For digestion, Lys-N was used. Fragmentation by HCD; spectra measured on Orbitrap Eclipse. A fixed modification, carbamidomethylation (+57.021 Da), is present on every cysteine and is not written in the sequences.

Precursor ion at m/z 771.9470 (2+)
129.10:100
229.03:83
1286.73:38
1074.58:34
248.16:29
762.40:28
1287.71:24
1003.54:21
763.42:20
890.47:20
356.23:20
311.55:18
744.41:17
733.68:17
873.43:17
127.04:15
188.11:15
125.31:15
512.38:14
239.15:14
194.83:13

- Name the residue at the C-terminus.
  Lysine, written K.

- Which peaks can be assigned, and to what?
  129.10 = y1-H2O, 239.15 = b2-H2O, 248.16 = y2, 356.23 = b3, 762.40 = y7, 763.42 = prec-NH3^2, 873.43 = y8-NH3, 890.47 = y8, 1003.54 = y9, 1074.58 = y10, 1286.73 = y12

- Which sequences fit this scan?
  KQVLALQSQLADTK
Conf.: 99%

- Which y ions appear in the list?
  y2, y7, y8, y9, y10 and y12.